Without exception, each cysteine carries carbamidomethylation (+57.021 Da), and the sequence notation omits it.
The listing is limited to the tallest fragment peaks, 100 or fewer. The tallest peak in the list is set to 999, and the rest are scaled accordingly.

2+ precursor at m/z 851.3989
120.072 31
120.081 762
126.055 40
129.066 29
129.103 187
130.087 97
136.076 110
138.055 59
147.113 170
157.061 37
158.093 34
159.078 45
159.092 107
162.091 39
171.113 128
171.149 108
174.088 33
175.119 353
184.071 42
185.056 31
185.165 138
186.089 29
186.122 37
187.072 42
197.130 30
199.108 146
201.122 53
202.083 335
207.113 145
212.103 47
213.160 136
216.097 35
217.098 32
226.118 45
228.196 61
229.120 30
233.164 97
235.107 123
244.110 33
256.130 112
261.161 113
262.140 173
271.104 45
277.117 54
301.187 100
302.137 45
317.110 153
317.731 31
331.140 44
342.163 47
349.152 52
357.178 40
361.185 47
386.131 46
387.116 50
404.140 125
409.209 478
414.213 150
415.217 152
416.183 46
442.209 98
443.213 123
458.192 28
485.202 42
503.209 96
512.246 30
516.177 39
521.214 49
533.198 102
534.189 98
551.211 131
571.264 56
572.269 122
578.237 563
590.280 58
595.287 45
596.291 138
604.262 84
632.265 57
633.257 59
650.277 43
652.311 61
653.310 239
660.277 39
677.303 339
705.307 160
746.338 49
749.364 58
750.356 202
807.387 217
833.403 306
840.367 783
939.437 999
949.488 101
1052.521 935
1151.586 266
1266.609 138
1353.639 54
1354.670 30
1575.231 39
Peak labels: imm. F (120.081), imm. Y (136.076), y1-NH3 (158.093), GE-CO internal (159.078), SN-CO internal (174.088), y1 (175.119), SN-H2O internal (184.071), VI-CO internal (185.165), GE internal (187.072), SN internal (202.083), a2 (207.113), VI internal (213.160), b2-H2O (217.098), b2 (235.107), SDV internal (302.137), NSD internal (317.110), b3-H2O (331.140), b3 (349.152), y3 (361.185), SNSD internal (404.140), SDVI internal (415.217), y4-H2O (503.209), y4 (521.214), b5-H2O (533.198), b5-NH3 (534.189), b5 (551.211), y5 (578.237), b6-H2O (632.265), b6-NH3 (633.257), b6 (650.277), y6-NH3 (660.277), y6 (677.303), b7-NH3 (746.338), y7 (840.367), y8 (939.437), y9 (1052.521), y10 (1151.586), y11 (1266.609), y12 (1353.639)
Peptide: FSNSDVIVYVGCGER [99%]
Mods: only the fixed ones
Matched intensity: 59%
Source protein: V-type proton ATPase catalytic subunit A (SMACR_07533, A0A8S8ZUJ3)
Protein positions: 485-499
Precursor neutral mass: 1700.783 Da

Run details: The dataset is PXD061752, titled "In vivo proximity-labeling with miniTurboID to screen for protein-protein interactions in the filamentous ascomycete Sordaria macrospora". Sample from Sordaria macrospora. The sample: material: mycelium, biotin affinity-enriched proteins; medium: Biomalt maize medium. The peptides result from digestion with trypsin. Acquisition was done on Q Exactive HF. Fragment m/z values are singly charged equivalents where a charge could be assigned, and as recorded otherwise.